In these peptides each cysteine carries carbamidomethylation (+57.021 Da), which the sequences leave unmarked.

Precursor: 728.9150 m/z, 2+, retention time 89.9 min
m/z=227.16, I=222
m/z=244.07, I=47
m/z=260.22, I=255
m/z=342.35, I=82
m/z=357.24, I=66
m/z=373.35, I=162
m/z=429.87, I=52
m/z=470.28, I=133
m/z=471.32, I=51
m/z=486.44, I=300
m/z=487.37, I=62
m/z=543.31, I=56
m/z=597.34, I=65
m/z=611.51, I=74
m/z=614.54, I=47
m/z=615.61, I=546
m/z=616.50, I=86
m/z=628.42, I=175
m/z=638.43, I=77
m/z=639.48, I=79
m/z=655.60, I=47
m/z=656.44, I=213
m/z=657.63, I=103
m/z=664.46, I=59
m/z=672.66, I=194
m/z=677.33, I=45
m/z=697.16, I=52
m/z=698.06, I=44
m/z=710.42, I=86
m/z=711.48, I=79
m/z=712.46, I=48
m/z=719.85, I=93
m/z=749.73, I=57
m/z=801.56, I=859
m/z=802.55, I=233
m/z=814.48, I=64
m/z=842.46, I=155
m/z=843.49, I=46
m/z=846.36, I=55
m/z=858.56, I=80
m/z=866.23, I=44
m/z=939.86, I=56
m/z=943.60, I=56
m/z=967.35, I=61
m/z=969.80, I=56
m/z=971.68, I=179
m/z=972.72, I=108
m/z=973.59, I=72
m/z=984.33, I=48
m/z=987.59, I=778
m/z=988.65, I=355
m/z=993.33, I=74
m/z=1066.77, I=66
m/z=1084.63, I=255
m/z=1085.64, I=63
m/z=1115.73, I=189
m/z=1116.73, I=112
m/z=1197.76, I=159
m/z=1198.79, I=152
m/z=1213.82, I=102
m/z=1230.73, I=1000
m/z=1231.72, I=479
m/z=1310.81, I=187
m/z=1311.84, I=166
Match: LLDQWWELLLK - 0.99
Molecular formula: C72H109N15O17
Calculated mass: 1455.8126 Da
Bond coverage: 10 of 10
Source protein: Uncharacterized protein (Tb04.2H8.1250, Q583V6)
Residues: 231-241
Organism: Trypanosoma brucei
Stretches of unproven order: none
Assignments: 227.16: b2, 260.22: y2, 342.35: b3, 373.35: y3, 470.28: b4, 471.32: b4 isotope, 486.44: y4, 487.37: y4 isotope, 615.61: y5, 616.50: y5 isotope, 628.42: a5, 638.43: b5-H2O, 639.48: b5-NH3, 656.44: b5, 657.63: b5 isotope, 672.66: y10^2, 719.85: prec-H2O^2, 801.56: y6, 802.55: y6 isotope, 814.48: a6, 842.46: b6, 843.49: b6 isotope, 943.60: a7, 987.59: y7, 988.65: y7 isotope, 1084.63: b8, 1085.64: b8 isotope, 1115.73: y8, 1116.73: y8 isotope, 1197.76: b9, 1230.73: y9, 1231.72: y9 isotope, 1310.81: b10, 1311.84: b10 isotope

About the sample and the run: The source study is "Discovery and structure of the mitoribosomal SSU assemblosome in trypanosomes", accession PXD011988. The sample was taken from Trypanosoma brucei brucei TREU927. The sample: strain: TREU927; material: affinity-purified mitoribosomal small subunit assembly intermediate. The peptides come from proteins digested with trypsin. The instrument used was LTQ Orbitrap Elite. Fragment m/z values are accurate only to about 0.5.